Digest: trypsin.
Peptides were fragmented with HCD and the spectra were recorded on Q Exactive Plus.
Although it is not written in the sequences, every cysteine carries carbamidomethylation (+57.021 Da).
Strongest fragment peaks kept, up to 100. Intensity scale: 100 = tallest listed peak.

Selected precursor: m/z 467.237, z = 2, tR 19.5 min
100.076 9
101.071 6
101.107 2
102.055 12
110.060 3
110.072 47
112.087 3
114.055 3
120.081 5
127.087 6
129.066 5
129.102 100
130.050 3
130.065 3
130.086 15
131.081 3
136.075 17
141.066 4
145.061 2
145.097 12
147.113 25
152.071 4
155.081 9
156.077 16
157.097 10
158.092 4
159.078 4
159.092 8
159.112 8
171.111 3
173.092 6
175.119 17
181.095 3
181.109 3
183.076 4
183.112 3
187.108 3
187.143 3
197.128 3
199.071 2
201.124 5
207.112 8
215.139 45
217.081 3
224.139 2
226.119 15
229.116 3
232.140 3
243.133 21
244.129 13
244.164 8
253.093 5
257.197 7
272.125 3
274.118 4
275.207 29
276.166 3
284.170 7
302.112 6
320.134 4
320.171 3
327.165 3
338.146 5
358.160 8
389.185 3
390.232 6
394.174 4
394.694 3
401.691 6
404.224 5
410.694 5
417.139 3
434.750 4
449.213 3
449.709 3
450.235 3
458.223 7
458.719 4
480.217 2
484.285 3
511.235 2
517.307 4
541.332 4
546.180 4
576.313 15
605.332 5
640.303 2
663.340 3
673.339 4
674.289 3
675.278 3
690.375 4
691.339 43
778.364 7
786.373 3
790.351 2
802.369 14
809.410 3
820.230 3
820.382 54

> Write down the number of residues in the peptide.
7 amino acid residues.

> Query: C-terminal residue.
Lysine [K].

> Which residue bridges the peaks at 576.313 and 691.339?
The gap equals 115.026 and corresponds to aspartate (D), which has a residue mass of 115.027.

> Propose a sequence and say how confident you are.
IEDWDKK
Conf.: almost certain

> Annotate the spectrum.
- 101.107: imm(K)
- 102.055: imm(E)
- 129.102: y1-H2O
- 130.086: y1-NH3
- 147.113: y1
- 159.092: imm(W)
- 215.139: a2
- 243.133: b2
- 257.197: y2-H2O
- 275.207: y2
- 358.160: b3
- 390.232: y3
- 401.691: y6-H2O 2+
- 410.694: y6 2+
- 417.139: DWD internal
- 458.719: parent-NH3 2+
- 546.180: EDWD internal
- 576.313: y4
- 691.339: y5
- 802.369: y6-H2O
- 820.382: y6

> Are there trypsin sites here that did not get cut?
Yes: after K6 (1 in all).

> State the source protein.
AB hydrolase-1 domain-containing protein (Mp_7g03670, A0AAF6BVU4), residues 190 to 196 (shared; other genes: 1).